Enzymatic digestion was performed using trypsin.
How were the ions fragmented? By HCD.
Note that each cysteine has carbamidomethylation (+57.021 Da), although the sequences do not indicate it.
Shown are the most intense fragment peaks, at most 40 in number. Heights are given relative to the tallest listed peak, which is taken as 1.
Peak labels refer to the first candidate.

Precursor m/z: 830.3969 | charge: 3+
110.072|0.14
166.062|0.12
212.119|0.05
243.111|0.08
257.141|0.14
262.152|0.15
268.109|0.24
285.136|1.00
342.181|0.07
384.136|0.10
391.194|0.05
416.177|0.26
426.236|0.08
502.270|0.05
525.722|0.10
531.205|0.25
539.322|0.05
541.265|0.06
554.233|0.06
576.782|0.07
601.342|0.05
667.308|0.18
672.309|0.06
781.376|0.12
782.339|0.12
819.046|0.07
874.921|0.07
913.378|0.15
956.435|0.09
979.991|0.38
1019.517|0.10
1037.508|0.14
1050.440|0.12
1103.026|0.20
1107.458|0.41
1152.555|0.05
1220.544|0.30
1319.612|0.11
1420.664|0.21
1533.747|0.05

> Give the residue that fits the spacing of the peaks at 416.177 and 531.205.
The residue matching the gap of 115.028 is aspartate (D), residue mass 115.027.

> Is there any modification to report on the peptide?
None.

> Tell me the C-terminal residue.
The residue is arginine (R).

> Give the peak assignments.
- 262.152: y2 +SR
- 391.194: y3 +E
- 667.308: y5 +FE
- 782.339: y6 +D
- 913.378: y7 +M
- 1050.440: y8 +H
- 525.722: y8²⁺
- 1107.458: y9 +G
- 554.233: y9²⁺
- 1220.544: y10 +I
- 1319.612: y11 +V
- 1420.664: y12 +T
- 1533.747: y13 +I
- 874.921: y16²⁺ +SGA
- 979.991: y18²⁺ +PL
- 1037.508: y19²⁺ +D
- 1103.026: y20²⁺ +M
- 781.376: y21³⁺ +H
- 285.136: b2 +FH
- 416.177: b3 +M
- 531.205: b4 +D
- 956.435: b9
- 1152.555: b11-H2O
- 576.782: b11-H2O²⁺
- 257.141: a2
- 384.136: int. HMD
- 426.236: int. PLSGA
- 539.322: int. PLSGAI
- 110.072: Imm-H

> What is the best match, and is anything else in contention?
FHMDPLSGAITVIGHMDFEESR (prob. 99%)